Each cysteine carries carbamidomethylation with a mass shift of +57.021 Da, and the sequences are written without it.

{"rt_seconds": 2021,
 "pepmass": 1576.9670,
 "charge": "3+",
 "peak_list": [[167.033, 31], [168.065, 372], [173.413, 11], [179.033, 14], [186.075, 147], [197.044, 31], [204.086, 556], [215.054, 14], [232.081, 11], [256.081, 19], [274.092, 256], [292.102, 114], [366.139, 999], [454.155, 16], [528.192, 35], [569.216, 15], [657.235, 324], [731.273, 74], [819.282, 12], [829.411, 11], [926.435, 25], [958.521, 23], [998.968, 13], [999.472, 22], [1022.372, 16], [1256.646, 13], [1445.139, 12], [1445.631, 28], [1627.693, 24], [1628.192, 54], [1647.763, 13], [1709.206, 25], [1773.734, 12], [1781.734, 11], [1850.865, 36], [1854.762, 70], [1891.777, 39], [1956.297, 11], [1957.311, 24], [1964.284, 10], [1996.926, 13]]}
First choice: not identified
Neutral mass: 4727.879 Da

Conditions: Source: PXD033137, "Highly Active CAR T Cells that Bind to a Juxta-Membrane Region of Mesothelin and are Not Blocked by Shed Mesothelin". Sample organism: Homo sapiens. Recorded for this sample: material: ascites; extract: anti-MSLN affinity-purified shed MSLN, trypsin digest; fraction: fraction 4. Protein digestion was performed with trypsin. Instrument of acquisition: Orbitrap Fusion.